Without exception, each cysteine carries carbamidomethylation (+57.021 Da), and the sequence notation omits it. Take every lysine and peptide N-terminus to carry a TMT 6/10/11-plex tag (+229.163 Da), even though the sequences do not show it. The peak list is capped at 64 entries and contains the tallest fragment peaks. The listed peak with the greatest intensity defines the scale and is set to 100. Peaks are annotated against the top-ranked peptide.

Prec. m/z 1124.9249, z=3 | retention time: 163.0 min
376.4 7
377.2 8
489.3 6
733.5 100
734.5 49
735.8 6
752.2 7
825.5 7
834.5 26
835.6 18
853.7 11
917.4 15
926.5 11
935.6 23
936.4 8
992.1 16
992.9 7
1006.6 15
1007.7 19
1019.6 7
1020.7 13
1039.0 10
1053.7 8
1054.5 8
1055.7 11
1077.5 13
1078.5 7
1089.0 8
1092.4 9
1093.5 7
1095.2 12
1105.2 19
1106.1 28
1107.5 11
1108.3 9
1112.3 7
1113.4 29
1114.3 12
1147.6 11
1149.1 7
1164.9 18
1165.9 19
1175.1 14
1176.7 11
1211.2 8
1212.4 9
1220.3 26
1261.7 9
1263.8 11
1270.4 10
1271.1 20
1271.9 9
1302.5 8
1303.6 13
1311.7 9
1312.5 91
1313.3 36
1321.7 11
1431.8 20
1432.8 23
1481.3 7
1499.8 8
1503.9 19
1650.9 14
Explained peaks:
733.5	y4
734.5	y4 isotope
834.5	y5
935.6	y6
1431.8	b12
1105.2	b21(2+)
1164.9	y9
835.6	y5 isotope
1006.6	y7
1175.1	b23-H2O(2+)
1077.5	y8
1147.6	y9-NH3
1055.7	b20(2+) or y20-H2O(2+)
1263.8	y10
1270.4	b25(2+)
1311.7	b26-H2O(2+)
936.4	y17(2+)
1078.5	y8 isotope
376.4	y1
489.3	y2
Candidate: IM[Oxidation]ANIEEAAGSVAFGSGMGAVSAATTPFLK
Conf.: fairly confident
Modified residues: oxidation on M2 | Mass error: +0.5 ppm | Backbone bonds with an ion: 11 of 29 | Residues whose order the peaks leave open: I1-V12, F14-A20, P27-F28

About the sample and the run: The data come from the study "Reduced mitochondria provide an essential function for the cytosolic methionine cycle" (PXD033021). Sample organism: Paratrimastix pyriformis. Conditions of this sample: material: cells; tmt channels: differential centrifugation subcellular fractions (LOPIT). Proteins were subjected to digestion with trypsin. Precursors were fragmented using CID; instrument: Orbitrap Fusion. The fragment scans are low resolution (about ±0.5 m/z).